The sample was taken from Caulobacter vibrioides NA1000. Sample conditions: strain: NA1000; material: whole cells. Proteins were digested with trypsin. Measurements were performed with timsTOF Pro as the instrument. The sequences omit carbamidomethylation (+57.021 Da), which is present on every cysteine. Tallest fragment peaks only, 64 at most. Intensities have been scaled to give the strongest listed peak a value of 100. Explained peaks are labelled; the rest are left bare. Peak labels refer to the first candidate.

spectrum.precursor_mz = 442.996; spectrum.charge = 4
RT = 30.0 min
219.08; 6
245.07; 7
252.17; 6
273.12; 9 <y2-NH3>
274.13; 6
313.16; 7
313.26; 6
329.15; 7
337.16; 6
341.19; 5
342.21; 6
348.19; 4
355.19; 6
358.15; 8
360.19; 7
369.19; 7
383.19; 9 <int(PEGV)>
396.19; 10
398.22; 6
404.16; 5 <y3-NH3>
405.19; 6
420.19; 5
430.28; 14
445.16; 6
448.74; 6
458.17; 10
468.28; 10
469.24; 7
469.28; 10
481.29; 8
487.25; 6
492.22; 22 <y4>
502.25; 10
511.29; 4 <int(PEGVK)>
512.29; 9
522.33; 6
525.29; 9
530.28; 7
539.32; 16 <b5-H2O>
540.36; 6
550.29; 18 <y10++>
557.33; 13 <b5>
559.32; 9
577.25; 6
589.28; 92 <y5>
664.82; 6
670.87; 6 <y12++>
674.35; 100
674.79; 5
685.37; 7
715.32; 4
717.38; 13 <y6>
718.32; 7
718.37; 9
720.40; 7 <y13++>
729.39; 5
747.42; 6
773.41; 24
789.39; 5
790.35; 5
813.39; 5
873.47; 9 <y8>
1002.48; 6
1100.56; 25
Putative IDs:
- ISEVKLPEGVKPAMDR (99%)
Chemical formula: C77H133N21O24S
Calculated mass: 1767.9553 Da
Intensity explained: 32%
From protein: Large ribosomal subunit protein bL25 (rplY, B8GZU9)
Location: 160-175
Precursor neutral mass: 1767.955 Da
Residues the ladder does not order: I1-E3, P7-E8, G9-V10, A13-R16